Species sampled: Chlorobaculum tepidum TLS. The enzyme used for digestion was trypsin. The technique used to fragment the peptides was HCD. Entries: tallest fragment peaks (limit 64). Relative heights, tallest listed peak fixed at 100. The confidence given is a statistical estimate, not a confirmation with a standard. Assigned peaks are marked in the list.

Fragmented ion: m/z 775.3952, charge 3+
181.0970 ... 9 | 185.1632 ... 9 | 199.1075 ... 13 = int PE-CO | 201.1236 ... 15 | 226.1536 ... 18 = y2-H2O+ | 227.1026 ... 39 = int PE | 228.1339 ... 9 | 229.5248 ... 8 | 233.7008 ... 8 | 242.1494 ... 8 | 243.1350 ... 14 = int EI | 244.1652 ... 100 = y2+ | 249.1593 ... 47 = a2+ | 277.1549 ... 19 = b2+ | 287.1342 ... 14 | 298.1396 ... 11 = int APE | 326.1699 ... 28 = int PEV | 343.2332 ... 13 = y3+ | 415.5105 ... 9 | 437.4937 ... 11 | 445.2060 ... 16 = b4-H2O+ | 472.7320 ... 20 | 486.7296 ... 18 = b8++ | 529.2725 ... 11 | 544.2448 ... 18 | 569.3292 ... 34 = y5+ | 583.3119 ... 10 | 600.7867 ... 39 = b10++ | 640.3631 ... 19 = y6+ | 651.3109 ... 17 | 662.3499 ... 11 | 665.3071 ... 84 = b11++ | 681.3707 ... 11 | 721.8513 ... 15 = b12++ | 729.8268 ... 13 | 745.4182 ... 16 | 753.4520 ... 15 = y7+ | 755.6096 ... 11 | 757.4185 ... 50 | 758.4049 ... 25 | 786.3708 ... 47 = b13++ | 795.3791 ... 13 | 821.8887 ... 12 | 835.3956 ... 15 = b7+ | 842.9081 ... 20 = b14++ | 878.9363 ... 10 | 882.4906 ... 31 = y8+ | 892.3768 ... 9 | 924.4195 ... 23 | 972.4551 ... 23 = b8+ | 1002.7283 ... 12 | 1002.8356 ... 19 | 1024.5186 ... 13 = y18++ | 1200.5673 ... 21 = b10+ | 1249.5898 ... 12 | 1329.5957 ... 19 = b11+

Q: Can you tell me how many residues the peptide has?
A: Its length is 20 residues.

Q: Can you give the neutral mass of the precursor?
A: Multiplying (m/z − 1.00728) by 3 gives a neutral mass of 2323.164 Da.

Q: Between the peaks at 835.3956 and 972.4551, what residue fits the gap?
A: The residue matching the gap of 137.0595 is histidine (H), residue mass 137.0589.

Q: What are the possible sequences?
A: LYEGTRDHLDEIELAPEVPK
Match confidence: 0.99

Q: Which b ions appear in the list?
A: b2, b7, b8, b10, b11, b12, b13 and b14.

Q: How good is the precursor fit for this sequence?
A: Calculated m/z: 775.3971; error: -2.5 ppm.

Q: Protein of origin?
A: Uncharacterized protein (CT2147, Q8KAK9), residues 140 to 159.

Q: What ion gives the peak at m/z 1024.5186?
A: You are looking at y18++ at m/z 1024.5186, which corresponds to the last 18 residues (EGTRDHLDEIELAPEVPK), charge 2+.